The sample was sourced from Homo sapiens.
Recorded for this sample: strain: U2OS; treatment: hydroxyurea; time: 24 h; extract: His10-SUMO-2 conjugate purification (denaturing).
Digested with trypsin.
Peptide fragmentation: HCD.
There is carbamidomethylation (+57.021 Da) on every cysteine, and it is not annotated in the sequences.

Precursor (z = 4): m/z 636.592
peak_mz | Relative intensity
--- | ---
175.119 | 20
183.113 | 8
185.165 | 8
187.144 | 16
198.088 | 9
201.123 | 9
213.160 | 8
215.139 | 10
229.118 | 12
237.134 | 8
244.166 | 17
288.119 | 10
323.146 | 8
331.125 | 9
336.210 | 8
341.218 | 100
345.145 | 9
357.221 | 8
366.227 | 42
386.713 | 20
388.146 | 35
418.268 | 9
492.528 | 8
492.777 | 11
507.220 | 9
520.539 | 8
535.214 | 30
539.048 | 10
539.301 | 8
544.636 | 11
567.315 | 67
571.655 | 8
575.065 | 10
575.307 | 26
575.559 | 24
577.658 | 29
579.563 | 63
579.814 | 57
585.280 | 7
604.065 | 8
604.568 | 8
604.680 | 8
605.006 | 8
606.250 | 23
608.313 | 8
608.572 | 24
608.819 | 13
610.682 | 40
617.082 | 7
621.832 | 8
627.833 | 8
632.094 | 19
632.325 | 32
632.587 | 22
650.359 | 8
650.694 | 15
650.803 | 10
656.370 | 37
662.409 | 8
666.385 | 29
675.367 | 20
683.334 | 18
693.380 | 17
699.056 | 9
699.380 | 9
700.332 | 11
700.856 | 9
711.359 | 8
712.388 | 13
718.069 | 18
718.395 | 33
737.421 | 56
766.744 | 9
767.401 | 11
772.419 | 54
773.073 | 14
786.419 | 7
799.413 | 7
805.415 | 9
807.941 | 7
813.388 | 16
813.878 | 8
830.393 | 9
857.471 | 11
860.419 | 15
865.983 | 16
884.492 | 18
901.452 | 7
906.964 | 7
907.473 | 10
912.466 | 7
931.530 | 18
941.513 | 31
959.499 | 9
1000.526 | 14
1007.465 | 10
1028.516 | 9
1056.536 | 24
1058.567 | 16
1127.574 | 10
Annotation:
y1	175.119
y3 2+	244.166
y5 2+	366.227
y14 3+	544.636
y15 2+	865.983
y15 3+	577.658
y16 3+	610.682
y17 3+	656.370
y18 3+	699.056
y19 3+	718.069
y20 3+	772.419
y20 4+	579.563
b2	229.118
b7	813.388
b8	912.466
b17 2+	906.964
y11-NH3 2+	693.380
y14-NH3 2+	807.941
y15-NH3 2+	857.471
b15-NH3 2+	767.401
a2	201.123
prec-H2O 4+	632.094
GQH internal	323.146
y20 4+ M+1	579.814
b17 2+ M+1	907.473
Match: LDYGQHVVAGTPGRVFDMIRRR [0.90]
Explained intensity: 32%; Backbone bonds with an ion: 10 of 21; Species: Homo sapiens; Neutral mass: 2542.339 Da; Residues the ladder does not order: L1-D2, A9-D17, M18-I19